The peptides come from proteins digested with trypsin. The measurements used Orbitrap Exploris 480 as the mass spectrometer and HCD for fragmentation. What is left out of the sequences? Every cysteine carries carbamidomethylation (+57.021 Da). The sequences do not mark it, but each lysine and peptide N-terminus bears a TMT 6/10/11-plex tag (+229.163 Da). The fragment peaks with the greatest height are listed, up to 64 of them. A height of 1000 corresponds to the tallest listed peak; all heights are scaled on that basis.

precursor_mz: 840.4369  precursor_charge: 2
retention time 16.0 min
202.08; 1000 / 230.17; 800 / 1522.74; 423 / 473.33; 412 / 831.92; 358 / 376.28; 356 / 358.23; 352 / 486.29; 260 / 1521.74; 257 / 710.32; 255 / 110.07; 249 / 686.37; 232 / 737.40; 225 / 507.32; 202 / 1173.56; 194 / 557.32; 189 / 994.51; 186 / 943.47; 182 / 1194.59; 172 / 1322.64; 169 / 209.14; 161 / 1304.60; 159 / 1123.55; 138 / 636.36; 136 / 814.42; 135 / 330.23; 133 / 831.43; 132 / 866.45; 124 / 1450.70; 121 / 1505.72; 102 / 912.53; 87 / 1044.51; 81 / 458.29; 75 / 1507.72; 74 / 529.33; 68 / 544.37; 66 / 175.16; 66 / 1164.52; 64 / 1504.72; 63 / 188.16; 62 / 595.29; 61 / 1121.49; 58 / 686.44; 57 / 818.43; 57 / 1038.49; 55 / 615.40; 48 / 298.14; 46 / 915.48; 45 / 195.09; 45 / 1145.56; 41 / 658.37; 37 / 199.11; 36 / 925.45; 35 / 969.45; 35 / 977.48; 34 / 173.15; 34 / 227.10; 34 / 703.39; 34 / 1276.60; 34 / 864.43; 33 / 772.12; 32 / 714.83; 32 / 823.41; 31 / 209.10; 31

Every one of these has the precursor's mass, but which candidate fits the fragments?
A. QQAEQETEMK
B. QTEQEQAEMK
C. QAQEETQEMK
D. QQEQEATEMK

Option: A; peptide: QQAEQETEMK. Counting the matched b and y ions gives 18 for A, 8 for B, 12 for C and 12 for D.

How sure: confident, 99%
Peak annotations: 230.17 (intact tag); 831.92 (precursor-NH3++); 376.28 (y1); 358.23 (b1); 486.29 (b2); 686.37 (b4); 737.40 (y4); 507.32 (y2); 1173.56 (b8); 557.32 (b3); 994.51 (y6); 943.47 (b6); 1194.59 (y8); 1322.64 (y9); 1304.60 (b9); 1123.55 (y7); 636.36 (y3); 814.42 (b5); 330.23 (a1); 831.43 (precursor-H2O++); 866.45 (y5); 1044.51 (b7); 458.29 (a2); 529.33 (a3); 1145.56 (a8); 658.37 (a4); 925.45 (b6-H2O); 977.48 (y6-NH3); 1276.60 (a9)